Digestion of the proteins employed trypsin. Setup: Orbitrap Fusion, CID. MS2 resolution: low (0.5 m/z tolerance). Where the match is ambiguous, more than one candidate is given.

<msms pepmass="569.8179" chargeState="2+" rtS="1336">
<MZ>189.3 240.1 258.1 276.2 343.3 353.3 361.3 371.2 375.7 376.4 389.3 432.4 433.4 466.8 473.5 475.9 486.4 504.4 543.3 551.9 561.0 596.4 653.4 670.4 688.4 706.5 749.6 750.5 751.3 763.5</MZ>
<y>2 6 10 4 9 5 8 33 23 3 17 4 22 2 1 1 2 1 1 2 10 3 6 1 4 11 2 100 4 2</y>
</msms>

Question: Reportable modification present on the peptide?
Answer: Yes. To be listed: a TMT 6/10/11-plex tag on K9.

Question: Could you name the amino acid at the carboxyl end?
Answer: Lysine, i.e. K.

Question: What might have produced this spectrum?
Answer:
#1 TSSLPGYGK(+229.16): 99%

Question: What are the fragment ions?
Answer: 258.1 = b3-H2O | 276.2 = b3 | 361.3 = a4 | 371.2 = b4-H2O | 375.7 = y5 2+ | 376.4 = y1 | 389.3 = b4 | 432.4 = y6 2+ | 433.4 = y2 | 486.4 = b5 | 561.0 = p-H2O 2+ | 596.4 = y3 | 653.4 = y4 | 688.4 = b7-H2O | 706.5 = b7 | 750.5 = y5 | 763.5 = b8